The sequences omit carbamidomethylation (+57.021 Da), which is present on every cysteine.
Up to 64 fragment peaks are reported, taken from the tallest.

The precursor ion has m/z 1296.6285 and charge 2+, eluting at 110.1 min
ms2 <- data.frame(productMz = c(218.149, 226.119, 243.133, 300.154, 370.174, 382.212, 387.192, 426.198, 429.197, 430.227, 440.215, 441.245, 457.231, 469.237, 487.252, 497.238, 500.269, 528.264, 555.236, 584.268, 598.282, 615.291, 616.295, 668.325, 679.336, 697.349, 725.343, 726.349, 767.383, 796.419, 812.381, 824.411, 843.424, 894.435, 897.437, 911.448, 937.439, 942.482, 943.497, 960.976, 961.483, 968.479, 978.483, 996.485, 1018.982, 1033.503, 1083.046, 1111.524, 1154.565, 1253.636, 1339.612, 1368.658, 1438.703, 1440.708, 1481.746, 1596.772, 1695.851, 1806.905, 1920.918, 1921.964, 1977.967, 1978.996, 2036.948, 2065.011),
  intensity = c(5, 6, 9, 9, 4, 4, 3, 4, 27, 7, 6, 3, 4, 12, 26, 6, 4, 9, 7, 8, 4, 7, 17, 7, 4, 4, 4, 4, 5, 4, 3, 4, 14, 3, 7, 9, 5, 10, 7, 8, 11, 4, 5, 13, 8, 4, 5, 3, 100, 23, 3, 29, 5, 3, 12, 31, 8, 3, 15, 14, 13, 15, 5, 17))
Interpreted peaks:
218.149: y2
430.227: y4
487.252: y5
616.295: y6
843.424: y8
942.482: y9
1154.565: y11
1253.636: y12
1368.658: y13
1481.746: y14
1596.772: y15
1695.851: y16
1920.918: y18
960.976: y18 2+
1977.967: y19
2065.011: y20
300.154: b3
429.197: b4
528.264: b5
615.291: b6
897.437: b9
996.485: b10
1111.524: b11
1339.612: b13
1438.703: b14
469.237: y5-H2O
598.282: y6-H2O
978.483: b10-H2O
500.269: a5
226.119: PQ internal
243.133: IE internal
370.174: SGPQ internal
426.198: PDVN internal
440.215: PQVD internal
457.231: DIEV internal
668.325: PQVDID internal
961.483: y18 2+ 13C
Leading candidate: ADIEVSGPQVDIDVPDVNIEGPDAK, firm
Modifications: none; Elemental formula: C111H178N28O43; Calculated monoisotopic mass: 2591.2603 Da; Share of listed intensity explained: 77%; Backbone bonds with an ion: 17 of 24; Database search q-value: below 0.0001; From protein: Neuroblast differentiation-associated protein AHNAK isoform X20 (Ahnak, A0A9J7GVT0); Measured neutral mass: 2591.242 Da; Order not fixed by the main ion series: A1-I3, P8-Q9, P15-D16, N18-I19, P22-D23, A24-K25

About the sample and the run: The sample derives from Cricetulus griseus. Recorded for this sample: strain: CHO-K1 (monoclonal antibody producing); material: cells; medium: SFM-II; treatment: temperature shift to 31 °C. For digestion, trypsin was used. MS2 spectra: HCD, acquired on Orbitrap Eclipse.